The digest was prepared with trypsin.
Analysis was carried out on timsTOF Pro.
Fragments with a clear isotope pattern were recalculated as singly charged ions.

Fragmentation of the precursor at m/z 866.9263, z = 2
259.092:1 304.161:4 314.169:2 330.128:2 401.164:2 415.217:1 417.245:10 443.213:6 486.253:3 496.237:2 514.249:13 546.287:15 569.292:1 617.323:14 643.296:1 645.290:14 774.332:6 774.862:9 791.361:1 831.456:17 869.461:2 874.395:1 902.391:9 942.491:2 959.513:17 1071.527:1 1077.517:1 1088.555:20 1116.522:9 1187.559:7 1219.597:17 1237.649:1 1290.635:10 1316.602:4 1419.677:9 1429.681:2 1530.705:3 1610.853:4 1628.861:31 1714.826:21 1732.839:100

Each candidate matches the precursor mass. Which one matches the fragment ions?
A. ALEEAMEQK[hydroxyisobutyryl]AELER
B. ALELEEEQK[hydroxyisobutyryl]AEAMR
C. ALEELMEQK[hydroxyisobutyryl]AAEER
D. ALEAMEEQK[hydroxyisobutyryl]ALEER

Choose A, ALEEAMEQK[hydroxyisobutyryl]AELER.

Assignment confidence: 90%
Fragment ions:
  1732.839 precursor
  1088.555 y8
  831.456 y6
  959.513 y7
  1219.597 y9
  546.287 y4
  617.323 y5
  645.290 b6
  514.249 b5
  417.245 y3
  1290.635 y10
  1116.522 b9
  774.862 y12 2+
  1419.677 y11
  902.391 b8
  1187.559 b10
  774.332 b7
  443.213 b4
  304.161 y2
  1316.602 b11
  486.253 a5
  1530.705 y12-H2O
  330.128 internal EEA
  314.169 b3
  1429.681 b12
  496.237 b5-H2O
  942.491 y7-NH3
  874.395 a8
  1071.527 y8-NH3
  415.217 a4
  259.092 internal EE